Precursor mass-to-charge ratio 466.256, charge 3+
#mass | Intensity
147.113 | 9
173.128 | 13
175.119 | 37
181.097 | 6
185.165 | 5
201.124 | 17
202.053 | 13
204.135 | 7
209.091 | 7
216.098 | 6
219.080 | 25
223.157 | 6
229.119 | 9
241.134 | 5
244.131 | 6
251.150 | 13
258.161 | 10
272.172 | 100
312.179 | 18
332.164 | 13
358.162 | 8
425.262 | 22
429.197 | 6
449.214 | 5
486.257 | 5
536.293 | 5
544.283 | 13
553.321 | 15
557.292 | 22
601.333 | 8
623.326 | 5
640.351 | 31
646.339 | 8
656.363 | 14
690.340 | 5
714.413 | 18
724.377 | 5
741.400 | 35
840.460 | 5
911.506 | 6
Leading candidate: KDLEAVTSQLHR
How sure: 99%
Elemental formula: C59H101N19O20; Matched intensity: 55%; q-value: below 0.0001; Species: Rattus norvegicus; Measured neutral mass: 1395.746 Da; Order not fixed by the main ion series: K1-D2, L3-E4
Marked peaks:
175.119  y1
741.400  y6
640.351  y5
557.292  b5
425.262  y3
312.179  y2
201.124  internal-VT
553.321  y4
656.363  b6
251.150  internal-LH
173.128  internal-VT-CO
229.119  internal-DL
358.162  internal-DLE
223.157  internal-LH-CO
429.197  internal-DLEA
244.131  b2
911.506  y8
216.098  internal-SQ
486.257  b4
536.293  y4-NH3
724.377  y6-NH3
623.326  y5-NH3
840.460  y7

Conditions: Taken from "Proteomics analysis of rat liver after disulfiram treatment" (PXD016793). Taxonomy: Rattus norvegicus. Experimental condition: strain: Sprague-Dawley; material: liver; treatment: none (standard diet alone); dose: 0 mg/kg body weight; medium: standard diet; time: 12 weeks. The peptides result from digestion with trypsin. For these measurements the instrument was Q Exactive and fragmentation was done by HCD.